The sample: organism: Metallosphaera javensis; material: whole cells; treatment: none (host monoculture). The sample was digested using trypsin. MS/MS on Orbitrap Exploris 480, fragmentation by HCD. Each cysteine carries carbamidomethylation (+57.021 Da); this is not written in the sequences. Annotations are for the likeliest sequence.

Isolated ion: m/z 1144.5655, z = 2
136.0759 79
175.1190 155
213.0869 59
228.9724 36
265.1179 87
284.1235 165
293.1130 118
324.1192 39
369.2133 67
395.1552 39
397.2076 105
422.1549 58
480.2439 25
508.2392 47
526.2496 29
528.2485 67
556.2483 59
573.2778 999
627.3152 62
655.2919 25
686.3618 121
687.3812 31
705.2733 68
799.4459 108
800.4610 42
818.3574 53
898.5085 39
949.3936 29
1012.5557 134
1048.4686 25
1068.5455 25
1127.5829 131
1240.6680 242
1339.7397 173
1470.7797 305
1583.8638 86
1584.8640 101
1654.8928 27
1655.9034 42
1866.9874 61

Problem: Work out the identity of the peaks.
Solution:
m/z 175.1190: y1 +R
m/z 573.2778: y4 +PWD
m/z 686.3618: y5 +I
m/z 799.4459: y6 +L
m/z 898.5085: y7 +V
m/z 1012.5557: y8 +N
m/z 1127.5829: y9 +D
m/z 1240.6680: y10 +L
m/z 1339.7397: y11 +V
m/z 1470.7797: y12 +M
m/z 1583.8638: y13 +I
m/z 1654.8928: y14 +A
m/z 1866.9874: y16 +PD
m/z 293.1130: b2 +YE
m/z 422.1549: b3 +E
m/z 705.2733: b6 +PDA
m/z 818.3574: b7 +I
m/z 949.3936: b8 +M
m/z 1048.4686: b9 +V
m/z 556.2483: y4-17
m/z 265.1179: a2
m/z 213.0869: internal-PD
m/z 284.1235: internal-PDA
m/z 397.2076: internal-PDAI
m/z 528.2485: internal-PDAIM
m/z 627.3152: internal-PDAIMV
m/z 136.0759: imm(Y)
m/z 1584.8640: y13 M+1
m/z 1655.9034: y14 M+1

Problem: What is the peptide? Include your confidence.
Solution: YEEPDAIMVLDNVLIPWDR
Assignment confidence: 0.99

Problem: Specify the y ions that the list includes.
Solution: y1, y4, y5, y6, y7, y8, y9, y10, y11, y12, y13, y14 and y16.

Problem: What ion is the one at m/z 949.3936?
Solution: m/z 949.3936: b8, the first 8 residues (YEEPDAIM), charge 1+.

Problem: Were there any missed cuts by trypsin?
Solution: None.